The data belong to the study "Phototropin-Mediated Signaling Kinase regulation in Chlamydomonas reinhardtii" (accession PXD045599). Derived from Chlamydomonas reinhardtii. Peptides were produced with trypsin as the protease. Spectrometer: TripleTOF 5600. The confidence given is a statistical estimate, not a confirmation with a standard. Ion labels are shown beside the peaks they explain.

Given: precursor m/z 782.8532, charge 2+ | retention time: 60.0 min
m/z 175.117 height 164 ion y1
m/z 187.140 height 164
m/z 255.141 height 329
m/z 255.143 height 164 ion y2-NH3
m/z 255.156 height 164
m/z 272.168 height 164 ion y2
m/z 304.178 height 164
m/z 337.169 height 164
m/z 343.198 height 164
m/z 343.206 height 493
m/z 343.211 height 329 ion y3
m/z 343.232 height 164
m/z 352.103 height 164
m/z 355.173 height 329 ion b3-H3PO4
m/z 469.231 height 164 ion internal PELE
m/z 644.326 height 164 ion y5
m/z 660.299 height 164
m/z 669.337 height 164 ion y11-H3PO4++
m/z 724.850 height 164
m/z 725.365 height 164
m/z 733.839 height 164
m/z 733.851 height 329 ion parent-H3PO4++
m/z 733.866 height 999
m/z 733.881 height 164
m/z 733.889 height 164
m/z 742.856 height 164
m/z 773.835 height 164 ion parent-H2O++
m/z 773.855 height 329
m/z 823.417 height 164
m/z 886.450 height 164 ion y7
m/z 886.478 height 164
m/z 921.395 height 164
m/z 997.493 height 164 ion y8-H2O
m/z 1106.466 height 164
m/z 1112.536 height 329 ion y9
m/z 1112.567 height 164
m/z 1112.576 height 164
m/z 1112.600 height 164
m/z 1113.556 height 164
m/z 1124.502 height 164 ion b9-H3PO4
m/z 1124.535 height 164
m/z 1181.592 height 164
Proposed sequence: ERS[Phospho]PELEWDAPR (0.99)
Error: +12.7 ppm
Precursor neutral mass: 1563.692 Da
Stretches of unproven order: E1-S3, P4-E5, L6-E7, W8-D9